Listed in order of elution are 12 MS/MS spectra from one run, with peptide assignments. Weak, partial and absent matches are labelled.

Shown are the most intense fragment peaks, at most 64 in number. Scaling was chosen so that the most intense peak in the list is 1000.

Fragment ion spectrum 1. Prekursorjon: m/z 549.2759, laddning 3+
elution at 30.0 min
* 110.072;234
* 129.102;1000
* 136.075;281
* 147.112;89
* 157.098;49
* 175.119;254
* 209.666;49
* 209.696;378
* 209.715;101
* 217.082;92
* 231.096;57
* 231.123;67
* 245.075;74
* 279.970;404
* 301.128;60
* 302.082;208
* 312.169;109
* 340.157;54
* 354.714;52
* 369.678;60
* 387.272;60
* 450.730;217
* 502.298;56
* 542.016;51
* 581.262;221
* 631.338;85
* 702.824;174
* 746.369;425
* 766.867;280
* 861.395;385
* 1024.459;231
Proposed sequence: IKDKHYN[Deamidated]DEDVIR (confidence 99%)
Peak annotations: Imm-H (110.072), Imm-Y (136.075), y1 (175.119), int DE-CO (217.082), int DE (245.075), int HY (301.128), y3 (387.272), b7^2+ (450.730), y4 (502.298), y9^2+ (581.262), y5 (631.338), y11^2+ (702.824), y6 (746.369), y12^2+ (766.867), y7 (861.395), y8 (1024.459)

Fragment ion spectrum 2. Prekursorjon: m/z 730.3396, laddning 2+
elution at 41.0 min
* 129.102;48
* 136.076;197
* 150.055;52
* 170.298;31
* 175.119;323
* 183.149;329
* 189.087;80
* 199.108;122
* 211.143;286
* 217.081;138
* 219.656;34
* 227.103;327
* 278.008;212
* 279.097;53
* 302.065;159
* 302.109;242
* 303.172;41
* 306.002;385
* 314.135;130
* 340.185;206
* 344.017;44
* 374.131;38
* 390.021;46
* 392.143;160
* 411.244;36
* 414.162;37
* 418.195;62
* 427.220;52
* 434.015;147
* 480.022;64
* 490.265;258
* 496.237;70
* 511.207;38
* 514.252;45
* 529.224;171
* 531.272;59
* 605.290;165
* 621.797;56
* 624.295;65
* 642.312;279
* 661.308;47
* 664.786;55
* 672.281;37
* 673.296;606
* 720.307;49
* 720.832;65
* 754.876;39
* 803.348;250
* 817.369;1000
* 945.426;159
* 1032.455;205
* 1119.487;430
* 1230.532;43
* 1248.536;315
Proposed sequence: LPESSQPDDSLDR selected as M+1 (confidence 99%)
Peak annotations: y1 (175.119), a2 (183.149), int ES-CO (189.087), int PE-CO (199.108), b2 (211.143), int ES (217.081), int PE (227.103), int PES (314.135), b3 (340.185), b4 (427.220), y4 (490.265), b5-H2O (496.237), b5 (514.252), int PESSQ (529.224), y5 (605.290), b6-H2O (624.295), b6 (642.312), y12-NH3^2+ (664.786), y12^2+ (673.296), y6 (720.307), precursor-H2O^2+ (720.832), y7 (817.369), y8 (945.426), y9 (1032.455), y10 (1119.487), y11-H2O (1230.532), y11 (1248.536)

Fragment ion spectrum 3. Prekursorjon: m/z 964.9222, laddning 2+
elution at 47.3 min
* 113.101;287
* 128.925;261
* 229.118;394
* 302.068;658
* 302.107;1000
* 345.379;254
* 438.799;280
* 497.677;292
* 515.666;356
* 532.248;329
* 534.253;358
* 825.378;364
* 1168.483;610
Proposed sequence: EVVGM[Oxidation]EVDNNGFSSENGK selected as M+1 (confidence 90%)
Peak annotations: b2 (229.118), b5 (532.248), y5 (534.253), y8 (825.378), y11 (1168.483)

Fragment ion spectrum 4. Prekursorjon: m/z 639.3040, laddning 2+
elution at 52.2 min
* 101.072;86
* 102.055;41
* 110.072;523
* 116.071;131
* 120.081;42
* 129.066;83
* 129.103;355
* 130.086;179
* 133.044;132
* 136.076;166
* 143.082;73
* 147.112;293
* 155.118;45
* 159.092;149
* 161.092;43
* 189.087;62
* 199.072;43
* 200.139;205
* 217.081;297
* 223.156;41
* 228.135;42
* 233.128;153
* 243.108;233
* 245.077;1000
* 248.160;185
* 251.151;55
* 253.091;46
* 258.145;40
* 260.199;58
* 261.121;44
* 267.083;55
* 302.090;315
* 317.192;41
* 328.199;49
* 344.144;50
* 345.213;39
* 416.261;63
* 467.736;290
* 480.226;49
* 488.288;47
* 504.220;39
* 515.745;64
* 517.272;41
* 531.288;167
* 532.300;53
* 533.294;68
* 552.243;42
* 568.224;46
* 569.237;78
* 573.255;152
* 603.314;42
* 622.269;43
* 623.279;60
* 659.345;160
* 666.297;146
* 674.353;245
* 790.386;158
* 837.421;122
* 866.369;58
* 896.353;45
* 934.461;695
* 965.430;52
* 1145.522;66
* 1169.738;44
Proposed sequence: DEVPYAN[Deamidated]GNGLK (confidence 95%)
Peak annotations: Imm-E (102.055), y1-H2O (129.103), y1-NH3 (130.086), Imm-Y (136.076), y1 (147.112), a2 (217.081), b2 (245.077), y2 (260.199), b3 (344.144), y9^2+ (467.736), y5 (488.288), y10^2+ (517.272), y6 (603.314), y7 (674.353), y8 (837.421), y9 (934.461)

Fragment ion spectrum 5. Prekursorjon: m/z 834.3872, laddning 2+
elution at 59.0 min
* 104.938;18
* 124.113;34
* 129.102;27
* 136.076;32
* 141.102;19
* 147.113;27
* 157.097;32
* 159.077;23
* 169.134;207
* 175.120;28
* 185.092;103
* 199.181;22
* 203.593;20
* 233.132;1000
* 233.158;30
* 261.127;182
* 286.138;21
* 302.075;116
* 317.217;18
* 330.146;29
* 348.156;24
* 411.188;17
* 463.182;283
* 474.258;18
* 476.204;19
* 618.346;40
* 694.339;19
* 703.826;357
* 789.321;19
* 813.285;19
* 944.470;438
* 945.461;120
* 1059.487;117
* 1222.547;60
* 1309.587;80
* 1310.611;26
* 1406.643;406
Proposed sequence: M[Oxidation]IPSYDPNDTEAGLK selected as M+1 (confidence 99%)
From protein: Indole-3-acetic acid-amido synthetase GH3.17 (GH3.17, Q9FZ87)
Peak annotations: y1-H2O (129.102), Imm-Y (136.076), y1 (147.113), int PS-CO (157.097), int PS (185.092), a2 (233.132), b2 (261.127), y3 (317.217), int PSY-H2O (330.146), int PSY (348.156), int PSYD (463.182), y6 (618.346), y13^2+ (703.826), y9 (944.470), y10 (1059.487), y11 (1222.547), y12 (1309.587), y13 (1406.643)

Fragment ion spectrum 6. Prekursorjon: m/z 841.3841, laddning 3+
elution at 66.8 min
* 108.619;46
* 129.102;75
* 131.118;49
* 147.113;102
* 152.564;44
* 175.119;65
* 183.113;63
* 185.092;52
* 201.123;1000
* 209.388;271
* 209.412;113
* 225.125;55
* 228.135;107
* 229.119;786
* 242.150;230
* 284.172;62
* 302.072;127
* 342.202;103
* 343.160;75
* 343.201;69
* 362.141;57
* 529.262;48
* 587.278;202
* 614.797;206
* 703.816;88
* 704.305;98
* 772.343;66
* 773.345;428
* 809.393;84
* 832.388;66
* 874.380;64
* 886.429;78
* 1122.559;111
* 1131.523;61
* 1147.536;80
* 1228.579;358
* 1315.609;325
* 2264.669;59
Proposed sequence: DILNDTTAM[Oxidation]DVSPSSAIGESSEHK selected as M+2 (confidence 70%) or DILN[Deamidated]DTTAM[Oxidation]DVSPSSAIGESSEHK selected as M+1 (confidence 20%)
Peak annotations for the first candidate: y1-H2O (129.102), y1 (147.113), int SP (185.092), a2 (201.123), int LN (228.135), b2 (229.119), int AIG (242.150), y2 (284.172), b3 (342.202), int LND (343.160), int M[Oxidation]DV (362.141), y5 (587.278), y12^2+ (614.797), y7 (773.345), y8 (886.429), y11 (1131.523), y12 (1228.579), y13 (1315.609)

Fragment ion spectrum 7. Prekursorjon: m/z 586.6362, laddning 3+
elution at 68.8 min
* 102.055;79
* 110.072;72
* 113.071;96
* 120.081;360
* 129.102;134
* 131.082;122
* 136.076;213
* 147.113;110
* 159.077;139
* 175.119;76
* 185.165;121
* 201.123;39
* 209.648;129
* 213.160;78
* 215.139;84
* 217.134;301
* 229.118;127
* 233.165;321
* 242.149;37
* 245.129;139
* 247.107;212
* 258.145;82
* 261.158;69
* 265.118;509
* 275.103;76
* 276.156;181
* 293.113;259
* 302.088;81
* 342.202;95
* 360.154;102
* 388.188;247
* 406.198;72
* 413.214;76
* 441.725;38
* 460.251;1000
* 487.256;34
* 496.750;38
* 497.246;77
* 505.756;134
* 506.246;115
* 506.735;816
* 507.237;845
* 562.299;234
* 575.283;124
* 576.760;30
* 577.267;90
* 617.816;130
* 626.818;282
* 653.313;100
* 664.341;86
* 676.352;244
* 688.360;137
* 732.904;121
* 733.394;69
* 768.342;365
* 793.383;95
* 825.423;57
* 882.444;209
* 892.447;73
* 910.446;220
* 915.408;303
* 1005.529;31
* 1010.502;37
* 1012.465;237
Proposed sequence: EYLVEIQGHIDPSTR selected as M+1 (confidence 99%)
Peak annotations: a1 (102.055), Imm-H (110.072), Imm-Y (136.076), y1 (175.119), int LV-CO (185.165), int VE-CO (201.123), int LV (213.160), int VE (229.118), int IQ (242.149), a2 (265.118), b2-H2O (275.103), b2 (293.113), int LVE (342.202), b3-H2O (388.188), b3 (406.198), y7^2+ (413.214), y8^2+ (441.725), y4 (460.251), b4-H2O (487.256), y9-H2O^2+ (496.750), y9-NH3^2+ (497.246), y9^2+ (505.756), y10^2+ (562.299), y5 (575.283), y11-H2O^2+ (617.816), y11^2+ (626.818), y12^2+ (676.352), y6 (688.360), y7 (825.423), y8 (882.444), y9 (1010.502)

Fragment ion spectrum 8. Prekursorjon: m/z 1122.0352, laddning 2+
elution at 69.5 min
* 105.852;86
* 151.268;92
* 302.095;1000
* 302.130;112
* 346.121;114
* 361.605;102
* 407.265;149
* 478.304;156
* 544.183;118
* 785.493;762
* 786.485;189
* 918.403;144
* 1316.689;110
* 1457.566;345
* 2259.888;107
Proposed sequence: ATEIDDYC[Carbamidomethyl]HSHQPPIAFIK selected as M+1 (confidence 60%)
Peak annotations: b3 (302.130), y3 (407.265), y4 (478.304), y7 (785.493), b16^2+ (918.403), b12 (1457.566)

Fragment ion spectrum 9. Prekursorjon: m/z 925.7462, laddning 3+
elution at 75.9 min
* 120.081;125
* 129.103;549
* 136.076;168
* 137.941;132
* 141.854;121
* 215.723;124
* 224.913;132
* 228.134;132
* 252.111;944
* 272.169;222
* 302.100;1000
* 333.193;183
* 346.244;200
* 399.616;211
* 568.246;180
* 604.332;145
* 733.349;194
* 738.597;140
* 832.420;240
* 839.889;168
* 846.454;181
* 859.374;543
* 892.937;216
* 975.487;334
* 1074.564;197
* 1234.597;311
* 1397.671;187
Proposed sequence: NHQSTYGALMNC[Carbamidomethyl]YC[Carbamidomethyl]VELEEEKAK selected as M+1 (confidence 90%)
Peak annotations: y1-H2O (129.103), Imm-Y (136.076), b2 (252.111), y3 (346.244), b5 (568.246), y5 (604.332), y7 (846.454), b8 (859.374), y8 (975.487), y9 (1074.564), y10 (1234.597), y11 (1397.671)

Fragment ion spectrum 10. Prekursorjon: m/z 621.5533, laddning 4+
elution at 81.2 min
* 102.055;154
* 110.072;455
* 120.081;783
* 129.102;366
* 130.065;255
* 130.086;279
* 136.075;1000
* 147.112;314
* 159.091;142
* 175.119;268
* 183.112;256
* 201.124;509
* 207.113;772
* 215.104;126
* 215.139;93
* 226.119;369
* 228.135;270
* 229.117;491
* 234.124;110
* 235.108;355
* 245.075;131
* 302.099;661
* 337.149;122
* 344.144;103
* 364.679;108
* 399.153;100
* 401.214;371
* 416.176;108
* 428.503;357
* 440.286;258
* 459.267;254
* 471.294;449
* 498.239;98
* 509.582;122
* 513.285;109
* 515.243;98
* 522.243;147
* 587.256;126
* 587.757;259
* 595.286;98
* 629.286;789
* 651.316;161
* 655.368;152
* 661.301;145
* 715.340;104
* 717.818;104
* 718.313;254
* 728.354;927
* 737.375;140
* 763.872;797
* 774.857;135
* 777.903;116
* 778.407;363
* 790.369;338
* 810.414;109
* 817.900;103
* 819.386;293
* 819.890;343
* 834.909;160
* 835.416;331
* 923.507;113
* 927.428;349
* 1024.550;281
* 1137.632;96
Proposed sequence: HFMVNVVEPQFNLHSEDINGR selected as M+1 (confidence 99%)
Peak annotations: Imm-E (102.055), Imm-H (110.072), Imm-F (120.081), y1 (175.119), b6^2+ (364.679), b3 (416.176), y4 (459.267), y13^3+ (509.582), b4 (515.243), b5 (629.286), y11^2+ (651.316), y12^2+ (715.340), b6 (728.354), int PQFNLH (737.375), y13^2+ (763.872), y7 (790.369), y14-H2O^2+ (819.386), y14-H2O^2+ isotope (819.890), y8 (927.428)

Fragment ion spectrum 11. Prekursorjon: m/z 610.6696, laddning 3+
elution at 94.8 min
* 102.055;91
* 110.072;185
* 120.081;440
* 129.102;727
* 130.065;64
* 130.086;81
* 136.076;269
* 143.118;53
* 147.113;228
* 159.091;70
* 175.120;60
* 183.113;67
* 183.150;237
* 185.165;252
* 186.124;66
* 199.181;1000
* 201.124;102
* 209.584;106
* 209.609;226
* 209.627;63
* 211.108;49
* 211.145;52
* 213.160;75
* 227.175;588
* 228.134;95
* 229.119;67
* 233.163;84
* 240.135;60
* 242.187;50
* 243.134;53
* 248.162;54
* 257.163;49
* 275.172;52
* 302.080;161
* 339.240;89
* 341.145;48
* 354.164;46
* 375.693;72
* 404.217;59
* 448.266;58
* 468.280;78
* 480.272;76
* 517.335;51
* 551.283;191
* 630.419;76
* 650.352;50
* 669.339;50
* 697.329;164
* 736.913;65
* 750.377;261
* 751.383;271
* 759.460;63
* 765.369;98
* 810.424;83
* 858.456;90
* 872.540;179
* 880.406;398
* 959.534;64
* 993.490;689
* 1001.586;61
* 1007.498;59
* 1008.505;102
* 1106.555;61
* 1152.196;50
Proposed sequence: LNETQELELEIEKLK selected as M+1 (confidence 90%)
Peak annotations: Imm-E (102.055), y1-H2O (129.102), y1-NH3 (130.086), y1 (147.113), b2-NH3 (211.108), b2 (228.134), y2-H2O (242.187), y4 (517.335), y5 (630.419), y12^2+ (736.913), y6 (759.460), y14^2+ (858.456), y7 (872.540), y8 (1001.586)

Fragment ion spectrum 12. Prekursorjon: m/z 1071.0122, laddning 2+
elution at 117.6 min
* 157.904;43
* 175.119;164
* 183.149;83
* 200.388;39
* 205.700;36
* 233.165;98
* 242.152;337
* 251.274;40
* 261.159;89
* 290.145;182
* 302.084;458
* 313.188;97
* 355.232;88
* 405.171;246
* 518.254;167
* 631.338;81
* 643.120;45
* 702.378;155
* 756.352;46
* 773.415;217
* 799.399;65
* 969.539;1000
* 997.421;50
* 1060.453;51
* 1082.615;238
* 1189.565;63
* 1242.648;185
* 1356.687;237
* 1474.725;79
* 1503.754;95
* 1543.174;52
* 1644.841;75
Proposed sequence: IFTDC[Carbamidomethyl]FNC[Carbamidomethyl]LPVAALIDDR selected as M+1 (confidence 99%)
From protein: Serine/threonine-protein phosphatase PP1 isozyme 1 (TOPP1, P30366)
Peak annotations: y1 (175.119), a2 (233.165), b2 (261.159), y2 (290.145), int VAAL (355.232), y3 (405.171), y4 (518.254), y5 (631.338), y6 (702.378), y7 (773.415), y9 (969.539), y10 (1082.615), y11 (1242.648), y12 (1356.687), y13 (1503.754)

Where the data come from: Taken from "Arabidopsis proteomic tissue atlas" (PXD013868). This sample is of Arabidopsis thaliana origin. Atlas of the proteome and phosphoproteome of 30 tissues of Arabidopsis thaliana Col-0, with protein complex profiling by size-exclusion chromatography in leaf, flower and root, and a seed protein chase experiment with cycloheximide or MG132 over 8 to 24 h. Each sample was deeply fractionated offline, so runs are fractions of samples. Recorded for this sample: strain: Columbia-0; genotype: wild type. Digestion: trypsin. The peptide ions were fragmented by HCD; the mass spectrometer was Q Exactive HF.